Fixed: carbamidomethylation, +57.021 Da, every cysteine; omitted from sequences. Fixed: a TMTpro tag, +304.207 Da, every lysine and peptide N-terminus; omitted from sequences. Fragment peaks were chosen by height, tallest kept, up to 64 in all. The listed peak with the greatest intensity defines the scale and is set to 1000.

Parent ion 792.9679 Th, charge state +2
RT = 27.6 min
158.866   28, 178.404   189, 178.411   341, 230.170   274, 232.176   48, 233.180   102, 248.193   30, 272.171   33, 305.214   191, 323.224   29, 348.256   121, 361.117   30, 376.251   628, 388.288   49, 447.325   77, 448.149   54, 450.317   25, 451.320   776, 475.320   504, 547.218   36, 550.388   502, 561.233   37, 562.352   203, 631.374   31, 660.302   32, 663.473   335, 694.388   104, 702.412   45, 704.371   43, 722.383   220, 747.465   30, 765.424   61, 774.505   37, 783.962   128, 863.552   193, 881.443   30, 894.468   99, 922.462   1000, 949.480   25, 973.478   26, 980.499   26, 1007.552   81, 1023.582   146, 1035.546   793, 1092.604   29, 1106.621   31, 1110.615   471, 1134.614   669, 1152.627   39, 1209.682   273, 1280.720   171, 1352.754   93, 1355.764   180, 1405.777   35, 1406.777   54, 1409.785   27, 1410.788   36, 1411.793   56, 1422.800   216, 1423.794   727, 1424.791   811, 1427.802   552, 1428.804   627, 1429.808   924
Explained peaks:
451.320 → y(1) +K
550.388 → y(2) +V
663.473 → y(3) +I
863.552 → y(5) +AE
1023.582 → y(6) +C
1110.615 → y(7) +S
1209.682 → y(8) +V
376.251 → b(1) +A
475.320 → b(2) +V
562.352 → b(3) +S
722.383 → b(4) +C
922.462 → b(6) +AE
1035.546 → b(7) +I
1134.614 → b(8) +V
774.505 → y(4)-H2O
1092.604 → y(7)-H2O
704.371 → b(4)-H2O
348.256 → a(1)
447.325 → a(2)
694.388 → a(4)
894.468 → a(6)
1007.552 → a(7)
1106.621 → a(8)
783.962 → parent-H2O 2+
361.117 → int(CAE)
448.149 → int(SCAE)
305.214 → intact tag
Candidates:
- AVSCAEIVK (prob. 0.99)
Molecular formula: C57[13C]14H123N13[15N]4O20S | Error: +0.7 ppm | Intensity explained: 56% | Cleavages seen: 7 of 8 | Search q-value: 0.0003 | From protein: Ribonuclease P protein subunit p25-like protein (RPP25L, Q8N5L8) | Position in protein: 67-75 | Protein's organism: Homo sapiens | Neutral mass: 1583.921 Da

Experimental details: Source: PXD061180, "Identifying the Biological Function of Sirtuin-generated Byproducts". Species sampled: Homo sapiens. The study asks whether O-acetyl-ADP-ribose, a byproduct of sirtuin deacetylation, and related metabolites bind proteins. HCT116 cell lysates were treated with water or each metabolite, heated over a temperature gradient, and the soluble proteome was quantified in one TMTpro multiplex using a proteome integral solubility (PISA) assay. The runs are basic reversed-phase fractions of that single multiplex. Sample details: strain: HCT116; material: cell lysate; extract: soluble fraction after 48-58 °C heat gradient; multiplexed treatments: water control, O-acetyl-ADP-ribose, ADP-ribose, nicotinamide, NAD, AMP (1 mM each). Protease for the digest: trypsin. Spectra were acquired by HCD fragmentation; the instrument was Orbitrap Fusion Lumos.